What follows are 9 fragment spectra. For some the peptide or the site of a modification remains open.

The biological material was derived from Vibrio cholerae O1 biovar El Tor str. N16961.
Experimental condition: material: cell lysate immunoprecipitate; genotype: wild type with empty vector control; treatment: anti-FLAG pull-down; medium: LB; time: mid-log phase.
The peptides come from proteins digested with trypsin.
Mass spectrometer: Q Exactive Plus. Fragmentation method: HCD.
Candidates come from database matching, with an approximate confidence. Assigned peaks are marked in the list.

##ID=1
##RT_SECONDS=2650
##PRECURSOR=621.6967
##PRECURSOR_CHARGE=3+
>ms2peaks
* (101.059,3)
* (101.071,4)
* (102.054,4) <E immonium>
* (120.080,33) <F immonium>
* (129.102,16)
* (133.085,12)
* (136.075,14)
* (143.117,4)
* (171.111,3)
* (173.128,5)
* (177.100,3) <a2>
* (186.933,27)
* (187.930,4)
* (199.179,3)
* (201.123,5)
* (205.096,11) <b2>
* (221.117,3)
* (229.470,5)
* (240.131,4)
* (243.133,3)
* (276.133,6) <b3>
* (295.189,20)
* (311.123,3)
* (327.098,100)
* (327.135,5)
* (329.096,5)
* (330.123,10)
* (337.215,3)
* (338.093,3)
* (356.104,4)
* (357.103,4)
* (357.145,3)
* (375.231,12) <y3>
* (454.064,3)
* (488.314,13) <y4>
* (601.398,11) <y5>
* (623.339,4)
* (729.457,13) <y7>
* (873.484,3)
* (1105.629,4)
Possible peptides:
1. GFALIEKFDLGALLVTR (good)

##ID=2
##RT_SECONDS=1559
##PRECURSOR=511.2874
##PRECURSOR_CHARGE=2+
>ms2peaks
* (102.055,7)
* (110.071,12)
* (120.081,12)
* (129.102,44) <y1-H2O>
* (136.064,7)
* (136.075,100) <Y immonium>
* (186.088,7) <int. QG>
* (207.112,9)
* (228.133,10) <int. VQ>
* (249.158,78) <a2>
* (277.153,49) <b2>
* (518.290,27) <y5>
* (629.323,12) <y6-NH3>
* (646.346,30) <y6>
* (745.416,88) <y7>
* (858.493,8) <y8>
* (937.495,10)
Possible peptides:
1. YLVQGQSVK (firm)

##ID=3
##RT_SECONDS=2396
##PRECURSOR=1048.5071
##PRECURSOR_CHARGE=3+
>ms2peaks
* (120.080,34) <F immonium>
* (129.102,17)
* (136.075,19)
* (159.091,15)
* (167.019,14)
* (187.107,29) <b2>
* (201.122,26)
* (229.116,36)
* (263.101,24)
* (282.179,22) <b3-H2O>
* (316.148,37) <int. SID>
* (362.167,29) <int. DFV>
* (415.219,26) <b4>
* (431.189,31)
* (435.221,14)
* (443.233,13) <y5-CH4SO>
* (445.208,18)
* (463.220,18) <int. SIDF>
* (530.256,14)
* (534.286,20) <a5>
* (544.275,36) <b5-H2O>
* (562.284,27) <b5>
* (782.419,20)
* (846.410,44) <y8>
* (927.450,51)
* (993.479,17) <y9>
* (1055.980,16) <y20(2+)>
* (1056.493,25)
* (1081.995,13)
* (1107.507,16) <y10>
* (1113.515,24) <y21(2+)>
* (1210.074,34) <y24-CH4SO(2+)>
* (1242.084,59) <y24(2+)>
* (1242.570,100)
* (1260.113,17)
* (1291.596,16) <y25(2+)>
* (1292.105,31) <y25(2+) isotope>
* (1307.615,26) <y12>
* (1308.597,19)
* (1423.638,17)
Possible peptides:
1. VSIDFVGSIDGVEFEGGKAENFPLEM[Oxidation]GAGR (good)

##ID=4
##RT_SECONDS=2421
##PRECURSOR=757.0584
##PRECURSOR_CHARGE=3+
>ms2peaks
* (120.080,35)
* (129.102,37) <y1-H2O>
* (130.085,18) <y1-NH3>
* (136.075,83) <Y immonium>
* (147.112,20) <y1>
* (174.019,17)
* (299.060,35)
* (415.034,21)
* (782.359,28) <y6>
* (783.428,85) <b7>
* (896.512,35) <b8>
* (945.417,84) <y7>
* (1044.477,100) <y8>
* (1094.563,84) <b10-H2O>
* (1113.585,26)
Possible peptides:
1. IRVDIEGIESIVYYEDEVK (good)

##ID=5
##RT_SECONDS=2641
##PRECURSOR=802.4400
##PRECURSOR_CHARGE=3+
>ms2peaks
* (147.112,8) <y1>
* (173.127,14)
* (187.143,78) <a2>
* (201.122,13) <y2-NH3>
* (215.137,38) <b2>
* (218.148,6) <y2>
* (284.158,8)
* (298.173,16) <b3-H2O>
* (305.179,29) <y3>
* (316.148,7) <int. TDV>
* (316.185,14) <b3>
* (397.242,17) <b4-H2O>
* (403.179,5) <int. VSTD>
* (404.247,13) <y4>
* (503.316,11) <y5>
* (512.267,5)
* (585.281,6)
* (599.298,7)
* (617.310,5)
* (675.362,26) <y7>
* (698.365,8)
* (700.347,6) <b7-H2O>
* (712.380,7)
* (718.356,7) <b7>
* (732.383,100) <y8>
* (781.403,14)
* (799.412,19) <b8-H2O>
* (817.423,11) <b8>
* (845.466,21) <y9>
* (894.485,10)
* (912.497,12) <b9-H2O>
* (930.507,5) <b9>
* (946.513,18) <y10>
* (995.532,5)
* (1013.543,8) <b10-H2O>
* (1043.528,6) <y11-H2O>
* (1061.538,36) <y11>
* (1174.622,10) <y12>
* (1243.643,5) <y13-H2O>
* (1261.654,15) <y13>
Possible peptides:
1. TITVSTDVLTLSIDTLGGDVVSAK (tentative)
2. TITVTSDVLTLSIDTLGGDVVSAK (tentative)

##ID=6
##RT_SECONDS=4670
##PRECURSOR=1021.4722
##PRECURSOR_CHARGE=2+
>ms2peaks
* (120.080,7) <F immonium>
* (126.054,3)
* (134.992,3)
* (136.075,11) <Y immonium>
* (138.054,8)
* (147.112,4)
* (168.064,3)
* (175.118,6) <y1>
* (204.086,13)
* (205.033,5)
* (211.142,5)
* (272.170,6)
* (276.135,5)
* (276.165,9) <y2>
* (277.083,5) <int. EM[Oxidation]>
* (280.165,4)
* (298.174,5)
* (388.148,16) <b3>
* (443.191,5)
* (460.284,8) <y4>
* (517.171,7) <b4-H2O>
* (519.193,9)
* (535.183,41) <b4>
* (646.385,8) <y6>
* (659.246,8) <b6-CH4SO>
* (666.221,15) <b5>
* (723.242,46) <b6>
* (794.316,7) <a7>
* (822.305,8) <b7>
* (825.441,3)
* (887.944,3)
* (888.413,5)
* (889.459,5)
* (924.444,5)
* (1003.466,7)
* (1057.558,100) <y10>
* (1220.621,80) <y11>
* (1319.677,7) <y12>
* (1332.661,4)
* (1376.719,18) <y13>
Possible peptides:
1. [Gln->pyro-Glu]-QFEM[Oxidation]MGVYPANESVAITR (good)

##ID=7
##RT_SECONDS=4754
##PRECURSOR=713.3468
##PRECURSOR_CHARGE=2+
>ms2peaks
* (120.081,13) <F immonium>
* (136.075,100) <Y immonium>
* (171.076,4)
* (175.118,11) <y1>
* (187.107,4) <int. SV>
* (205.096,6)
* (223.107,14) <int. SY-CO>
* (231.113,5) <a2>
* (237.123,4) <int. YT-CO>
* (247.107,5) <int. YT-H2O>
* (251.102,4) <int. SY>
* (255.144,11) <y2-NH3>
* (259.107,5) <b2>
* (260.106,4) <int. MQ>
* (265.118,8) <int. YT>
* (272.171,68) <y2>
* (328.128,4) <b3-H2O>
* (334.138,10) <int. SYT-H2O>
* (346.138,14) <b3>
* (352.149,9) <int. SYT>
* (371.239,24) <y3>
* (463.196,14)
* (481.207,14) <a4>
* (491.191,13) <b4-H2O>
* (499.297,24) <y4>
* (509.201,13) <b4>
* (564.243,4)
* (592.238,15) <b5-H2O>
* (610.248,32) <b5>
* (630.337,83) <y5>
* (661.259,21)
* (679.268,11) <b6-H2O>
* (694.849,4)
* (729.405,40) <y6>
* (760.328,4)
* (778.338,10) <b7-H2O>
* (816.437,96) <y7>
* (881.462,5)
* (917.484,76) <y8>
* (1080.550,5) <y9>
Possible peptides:
1. [Gln->pyro-Glu]-QFSYTSVMQVPR (firm)

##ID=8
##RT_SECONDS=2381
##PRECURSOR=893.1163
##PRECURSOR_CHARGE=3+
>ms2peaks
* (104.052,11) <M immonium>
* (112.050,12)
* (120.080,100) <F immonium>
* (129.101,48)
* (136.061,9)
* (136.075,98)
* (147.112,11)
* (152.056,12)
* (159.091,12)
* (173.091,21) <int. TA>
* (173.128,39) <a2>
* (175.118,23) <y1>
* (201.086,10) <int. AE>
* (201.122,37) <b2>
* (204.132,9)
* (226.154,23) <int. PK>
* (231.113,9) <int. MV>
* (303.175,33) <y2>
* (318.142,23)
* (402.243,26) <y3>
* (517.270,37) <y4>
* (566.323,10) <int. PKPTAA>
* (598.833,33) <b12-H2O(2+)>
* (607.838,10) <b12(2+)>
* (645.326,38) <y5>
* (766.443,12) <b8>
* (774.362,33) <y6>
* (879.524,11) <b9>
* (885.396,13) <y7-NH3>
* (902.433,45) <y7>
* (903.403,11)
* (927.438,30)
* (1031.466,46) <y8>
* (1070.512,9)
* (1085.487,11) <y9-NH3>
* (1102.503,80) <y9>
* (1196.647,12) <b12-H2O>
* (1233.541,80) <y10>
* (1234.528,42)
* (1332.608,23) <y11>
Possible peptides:
1. SIPKPTAALSFTMVMAEQEQDVQR (firm)

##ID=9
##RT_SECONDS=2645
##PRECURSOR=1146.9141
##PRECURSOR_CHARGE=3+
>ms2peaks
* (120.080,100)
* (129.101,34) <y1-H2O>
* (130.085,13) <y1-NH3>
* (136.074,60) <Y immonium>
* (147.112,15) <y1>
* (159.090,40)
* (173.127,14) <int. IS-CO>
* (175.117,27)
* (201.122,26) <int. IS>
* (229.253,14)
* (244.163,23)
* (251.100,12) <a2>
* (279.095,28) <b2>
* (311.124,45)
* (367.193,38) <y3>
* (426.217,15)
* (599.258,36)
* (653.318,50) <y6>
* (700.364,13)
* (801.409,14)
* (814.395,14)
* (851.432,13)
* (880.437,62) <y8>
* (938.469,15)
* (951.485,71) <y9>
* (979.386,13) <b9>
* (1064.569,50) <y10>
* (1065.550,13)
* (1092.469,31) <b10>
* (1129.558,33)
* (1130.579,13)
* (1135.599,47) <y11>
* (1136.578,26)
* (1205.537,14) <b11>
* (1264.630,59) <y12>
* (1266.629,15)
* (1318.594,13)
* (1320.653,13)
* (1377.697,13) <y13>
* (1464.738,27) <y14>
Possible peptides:
1. DYVNEATGELIITANQEISLEALANLSQAGYK (good)